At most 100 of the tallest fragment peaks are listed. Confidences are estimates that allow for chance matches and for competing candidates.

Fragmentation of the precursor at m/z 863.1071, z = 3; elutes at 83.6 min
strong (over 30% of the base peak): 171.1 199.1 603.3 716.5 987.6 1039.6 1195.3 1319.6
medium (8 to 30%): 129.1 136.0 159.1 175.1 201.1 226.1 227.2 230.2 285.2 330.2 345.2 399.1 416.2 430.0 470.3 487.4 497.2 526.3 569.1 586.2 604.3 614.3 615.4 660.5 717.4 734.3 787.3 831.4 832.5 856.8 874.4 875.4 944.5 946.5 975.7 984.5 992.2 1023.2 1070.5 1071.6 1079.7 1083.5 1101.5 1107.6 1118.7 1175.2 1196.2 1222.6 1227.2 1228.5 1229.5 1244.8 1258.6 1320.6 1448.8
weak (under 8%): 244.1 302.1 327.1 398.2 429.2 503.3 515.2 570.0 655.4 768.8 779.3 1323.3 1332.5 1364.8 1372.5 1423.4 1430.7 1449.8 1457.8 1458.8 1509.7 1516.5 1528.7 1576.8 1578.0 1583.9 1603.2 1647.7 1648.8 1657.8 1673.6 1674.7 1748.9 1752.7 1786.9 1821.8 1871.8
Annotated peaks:
ion	m/z
y1 +R	175.1
y5	603.3
y5^2	302.1
y6 +I	716.5
y7 +D	831.4
y7^2	416.2
y8 +L	944.5
y9 +Y	1107.6
y10 +D	1222.6
y11 +P	1319.6
y11^2	660.5
y12 +E	1448.8
y13 +K	1576.8
y15 +TA	1748.9
y15^2	875.4
y17^2 +PQ	987.6
y18^2 +A	1023.2
y21^2 +N(+0.98)DN	1195.3
y22^2 +V	1244.8
b2 +VV	199.1
b4 +N(+0.98)D	429.2
b6 +NA	614.3
b17	1871.8
y12-18	1430.7
a2	171.1
a5	515.2
y13^3 or b5-17	526.3
b18-17^2 or b18-18^2	984.5
Imm-Y	136.0
y5 M+1	604.3
y6 M+1	717.4
y7 M+1	832.5
y11 M+1	1320.6
y12 M+1	1449.8
y13 M+1	1578.0
Possible peptides:
1. VVN(+0.98)DNAPQTAKEPDYLDIPAFLR	95%
Chemical formula: C116H179N29O38
Calculated mass: 2586.2966 Da
Mass error: +1.1 ppm
Intensity explained: 53%
Residues the ladder does not order: N3-D4, P7-Q8, T9-A10, P19-L22

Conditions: The protease here was trypsin. Measured on Orbitrap Fusion (HCD). Fragment tolerance: 0.5 m/z.